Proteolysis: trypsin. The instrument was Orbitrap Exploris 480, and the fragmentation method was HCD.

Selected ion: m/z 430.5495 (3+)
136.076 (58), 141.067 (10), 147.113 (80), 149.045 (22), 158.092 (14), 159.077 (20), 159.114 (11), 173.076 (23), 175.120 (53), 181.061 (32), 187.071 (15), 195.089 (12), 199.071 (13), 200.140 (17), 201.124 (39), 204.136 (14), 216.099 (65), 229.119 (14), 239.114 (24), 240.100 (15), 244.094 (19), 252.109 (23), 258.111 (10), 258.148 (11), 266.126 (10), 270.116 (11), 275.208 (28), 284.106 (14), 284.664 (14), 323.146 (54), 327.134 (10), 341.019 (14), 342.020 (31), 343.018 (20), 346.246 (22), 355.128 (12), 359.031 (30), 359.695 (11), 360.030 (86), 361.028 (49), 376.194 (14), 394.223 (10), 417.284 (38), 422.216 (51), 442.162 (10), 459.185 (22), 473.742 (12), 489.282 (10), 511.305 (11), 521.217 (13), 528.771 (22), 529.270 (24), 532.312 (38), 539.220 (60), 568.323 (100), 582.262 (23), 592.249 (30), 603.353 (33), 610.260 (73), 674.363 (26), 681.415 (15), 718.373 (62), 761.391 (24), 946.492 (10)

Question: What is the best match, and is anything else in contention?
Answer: SQQDIDADAAKK (prob. 99%)

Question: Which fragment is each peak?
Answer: 147.113 = y1 | 216.099 = b2 | 718.373 = y7 | 417.284 = y4 | 532.312 = y5 | 603.353 = y6 | 275.208 = y2 | 529.270 = y10-NH3 2+ | 346.246 = y3 | 528.771 = y10-H2O 2+ | 459.185 = b4 | 199.071 = b2-NH3 | 473.742 = y9 2+ | 258.148 = y5-NH3 2+ | 359.695 = y7 2+ | 946.492 = y9 | 442.162 = b4-NH3 | 258.111 = ADA internal | 327.134 = b3-NH3

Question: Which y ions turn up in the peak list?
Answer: y1, y2, y3, y4, y5, y6, y7 and y9.

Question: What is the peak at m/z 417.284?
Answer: The peak at m/z 417.284 comes from y4, that is, the last 4 residues (AAKK), charge 1+.